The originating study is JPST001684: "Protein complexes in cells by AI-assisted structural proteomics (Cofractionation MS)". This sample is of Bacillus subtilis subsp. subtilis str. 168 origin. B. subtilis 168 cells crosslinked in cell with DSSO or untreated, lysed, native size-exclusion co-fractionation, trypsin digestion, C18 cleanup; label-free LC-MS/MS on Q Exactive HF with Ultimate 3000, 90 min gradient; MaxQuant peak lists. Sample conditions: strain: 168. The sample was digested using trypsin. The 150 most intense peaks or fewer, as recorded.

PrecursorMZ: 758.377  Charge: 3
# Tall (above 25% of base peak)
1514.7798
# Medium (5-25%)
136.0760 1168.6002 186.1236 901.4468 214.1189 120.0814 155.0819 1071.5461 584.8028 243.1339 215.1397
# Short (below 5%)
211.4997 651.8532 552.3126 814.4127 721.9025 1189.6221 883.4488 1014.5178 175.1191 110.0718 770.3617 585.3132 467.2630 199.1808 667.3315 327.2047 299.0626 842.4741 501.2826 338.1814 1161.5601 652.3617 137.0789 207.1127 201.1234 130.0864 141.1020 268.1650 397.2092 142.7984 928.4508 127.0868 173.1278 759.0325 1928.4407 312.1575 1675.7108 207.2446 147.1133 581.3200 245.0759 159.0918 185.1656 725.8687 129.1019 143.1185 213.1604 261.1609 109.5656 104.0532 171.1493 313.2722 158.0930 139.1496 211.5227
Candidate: NVLSALNDDYPGLSFDTIYR 0.99
Modified residues: none | Calculated mass: 2272.1012 Da | Share of listed intensity explained: 39% | Bonds covered: 11 of 19 | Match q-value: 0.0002 | Protein's organism: Bacillus subtilis | Precursor neutral mass: 2272.109 Da | Stretches of unproven order: N1-V2, S4-Y10, T17-I18
Marked peaks:
immonium F 120.08
immonium Y 136.08
immonium Y 13C 137.08
y1-NH3 158.09
y1 175.12
a2 186.12
b2 214.12
PGL internal 268.17
b3 327.20
y2 338.18
b4-NH3 397.21
b5-H2O 467.26
y4 552.31
b6-NH3 581.32
y10^2+ 584.80
y5 667.33
y6 814.41
y7 901.45
y8 1014.52
y9 1071.55
y10 1168.60